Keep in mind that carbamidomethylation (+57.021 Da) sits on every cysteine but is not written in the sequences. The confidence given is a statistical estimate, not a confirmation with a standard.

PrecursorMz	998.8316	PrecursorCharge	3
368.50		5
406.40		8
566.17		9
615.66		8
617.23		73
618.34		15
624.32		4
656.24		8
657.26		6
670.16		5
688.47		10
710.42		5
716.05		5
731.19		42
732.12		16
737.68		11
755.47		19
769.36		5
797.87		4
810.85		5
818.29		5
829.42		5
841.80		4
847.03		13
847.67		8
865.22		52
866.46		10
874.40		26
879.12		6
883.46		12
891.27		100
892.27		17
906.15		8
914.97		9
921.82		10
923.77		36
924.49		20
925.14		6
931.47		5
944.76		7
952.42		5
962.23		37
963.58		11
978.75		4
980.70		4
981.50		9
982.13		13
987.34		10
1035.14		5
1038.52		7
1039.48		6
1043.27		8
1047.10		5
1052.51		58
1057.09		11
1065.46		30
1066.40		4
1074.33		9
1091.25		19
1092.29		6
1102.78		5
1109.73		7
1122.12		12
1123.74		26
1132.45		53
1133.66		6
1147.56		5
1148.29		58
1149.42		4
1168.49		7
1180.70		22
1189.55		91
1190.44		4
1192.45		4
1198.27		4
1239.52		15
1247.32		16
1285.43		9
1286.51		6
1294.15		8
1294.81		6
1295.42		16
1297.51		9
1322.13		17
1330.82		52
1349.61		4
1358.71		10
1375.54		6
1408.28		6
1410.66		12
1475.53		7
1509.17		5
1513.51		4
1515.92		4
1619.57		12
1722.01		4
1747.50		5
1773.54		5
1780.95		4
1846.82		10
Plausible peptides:
* IFFAGDTIPKSPFVVQVGEACNPNACR: firm, 99%
Molecular formula: C133H204N36O39S2
Bond coverage: 15 of 26
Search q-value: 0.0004
From protein: Filamin-B (FLNB, O75369)
Location: 430-456
Order taken from the database: I1-F3, A4-T7, P9-V14, P23-N24
Explained peaks: 617.23 y5 | 618.34 y5+i | 624.32 y11^2 | 688.47 y12^2 | 731.19 y6 | 732.12 y6+i | 737.68 y13^2 | 865.22 b8 | 874.40 b16^2 | 891.27 y7 | 892.27 y7+i | 914.97 b17-H2O^2 | 923.77 b17^2 | 952.42 b18^2 | 962.23 y8 | 1052.51 b20^2 | 1065.46 y19^2 | 1074.33 y9-NH3 | 1091.25 y9 | 1092.29 y9+i | 1122.12 y20^2 | 1132.45 b21^2 | 1148.29 y10 | 1149.42 y10+i | 1180.70 b22-H2O^2 | 1189.55 b22^2 | 1247.32 y11 | 1294.15 y24^2 | 1295.42 b24^2 | 1322.13 b25-NH3^2 or b25-H2O^2 | 1330.82 b25^2 | 1358.71 y25-H2O^2 | 1375.54 y12 | 1410.66 b26^2 | 1619.57 b15 | 1846.82 b17

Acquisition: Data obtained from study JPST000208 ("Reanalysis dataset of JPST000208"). Species: Homo sapiens. Experimental condition: material: cultured cells; health: colorectal cancer; mixed cell lines: SW480 (non-metastatic) and SW620 (metastatic). Digestion enzyme: trypsin. Acquisition instrument: LTQ Orbitrap Velos. MS2 resolution: low (0.5 m/z tolerance).